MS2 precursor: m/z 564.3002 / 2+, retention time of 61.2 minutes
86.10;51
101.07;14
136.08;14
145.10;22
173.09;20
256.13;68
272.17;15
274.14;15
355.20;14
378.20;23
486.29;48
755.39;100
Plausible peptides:
- TATVPGDPLEK: fairly confident
Calculated monoisotopic mass: 1126.5870 Da | Precursor mass error: -1.0 ppm | Observed mass: 1126.586 Da
Peak identities:
| m/z | ion |
|---|---|
| 486.29 | y4 |
| 755.39 | y7 |
| 378.20 | y7++ |
| 173.09 | b2 |
| 274.14 | b3 |
| 256.13 | b3-H2O |
| 355.20 | b4-H2O |
| 145.10 | a2 |
| 86.10 | immonium L/I |

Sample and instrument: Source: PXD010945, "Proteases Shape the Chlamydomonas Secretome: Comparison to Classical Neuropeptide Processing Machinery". Derived from Chlamydomonas reinhardtii. Conditions of this sample: material: soluble secretome of mating gametes; extract: SDS-PAGE gel slice, tryptic digest. Peptides were generated by digestion with trypsin. Acquisition instrument: Orbitrap Fusion.